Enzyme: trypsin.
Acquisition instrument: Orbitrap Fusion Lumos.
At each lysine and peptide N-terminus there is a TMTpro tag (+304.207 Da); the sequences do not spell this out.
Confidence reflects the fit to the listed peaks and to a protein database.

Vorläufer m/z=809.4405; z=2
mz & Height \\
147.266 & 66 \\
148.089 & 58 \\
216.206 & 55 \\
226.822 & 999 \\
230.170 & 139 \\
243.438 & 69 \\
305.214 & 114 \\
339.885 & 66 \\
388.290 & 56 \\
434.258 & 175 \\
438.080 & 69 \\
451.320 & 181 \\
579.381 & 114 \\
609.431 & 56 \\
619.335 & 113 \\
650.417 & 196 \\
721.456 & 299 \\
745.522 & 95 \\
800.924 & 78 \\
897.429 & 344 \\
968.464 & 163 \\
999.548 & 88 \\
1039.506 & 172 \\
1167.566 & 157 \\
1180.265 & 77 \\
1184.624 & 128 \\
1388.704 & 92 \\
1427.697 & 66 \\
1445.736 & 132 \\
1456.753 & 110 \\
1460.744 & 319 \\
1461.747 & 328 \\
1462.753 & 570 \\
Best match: EGQYDAAQK
Estimated probability: 99%
Not ruled out: none
Molecular formula: C58[13C]14H114N14[15N]4O23
Calculated mass: 1616.8655 Da
Precursor mass error: +0.6 ppm
Intensity explained: 40%
Backbone bonds with an ion: 6 of 8
Neutral mass: 1616.866 Da
Residues the ladder does not order: G2-Q3, Y4-D5
Peaks accounted for: 451.320 (y(1)), 579.381 (y(2)), 650.417 (y(3)), 721.456 (y(4)), 999.548 (y(6)), 1184.624 (y(8)), 434.258 (b(1)), 619.335 (b(3)), 897.429 (b(5)), 968.464 (b(6)), 1039.506 (b(7)), 1167.566 (b(8)), 800.924 (precursor-NH3++), 305.214 (tag ion)